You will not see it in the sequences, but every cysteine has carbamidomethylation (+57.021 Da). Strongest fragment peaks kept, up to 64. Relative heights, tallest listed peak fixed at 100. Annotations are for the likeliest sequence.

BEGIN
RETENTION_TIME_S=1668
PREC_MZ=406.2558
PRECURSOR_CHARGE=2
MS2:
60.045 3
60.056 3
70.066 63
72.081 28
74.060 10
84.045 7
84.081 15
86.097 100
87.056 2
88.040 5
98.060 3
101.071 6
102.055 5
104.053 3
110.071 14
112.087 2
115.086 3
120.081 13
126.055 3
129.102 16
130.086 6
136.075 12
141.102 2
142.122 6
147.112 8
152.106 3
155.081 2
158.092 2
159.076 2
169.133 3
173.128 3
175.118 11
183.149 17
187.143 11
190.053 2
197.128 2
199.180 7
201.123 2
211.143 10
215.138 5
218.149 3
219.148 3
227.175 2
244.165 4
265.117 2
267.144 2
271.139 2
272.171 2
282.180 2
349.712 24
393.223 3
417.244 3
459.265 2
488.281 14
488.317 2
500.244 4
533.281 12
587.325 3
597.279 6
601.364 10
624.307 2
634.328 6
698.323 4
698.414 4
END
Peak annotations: 147.11 is y1 +K, 218.15 is y2 +A, 417.24 is y4 +AQ, 488.28 is y5 +A, 601.36 is y6 +L, 698.41 is y7 +P, 349.71 is y7²⁺, 211.14 is b2 +LP, 129.10 is y1-H2O, 130.09 is y1-NH3, 201.12 is y2-NH3, 183.15 is a2, 271.14 is internal AAQ, 282.18 is internal PLA, 70.07 is immonium P, 84.05 is immonium Q-NH3, 84.08 is immonium K-NH3, 86.10 is immonium L/I, 101.07 is immonium Q
Candidate: LPLAAQAK
Chance of being right: 0.99
Elemental formula: C37H66N10O10
Share of listed intensity explained: 58%
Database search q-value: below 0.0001
From protein: Ubiquitin-protein ligase E3A (UBE3A, A0A671UCN4)
Residues: 374-381
Neutral mass: 810.497 Da
Residues whose order the peaks leave open: A5-Q6

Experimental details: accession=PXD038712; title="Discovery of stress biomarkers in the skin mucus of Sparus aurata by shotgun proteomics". Sample species: Sparus aurata. Sample details: material: skin mucus; treatment: hypoxia. The proteins had been digested by trypsin. The spectra were recorded on Q Exactive.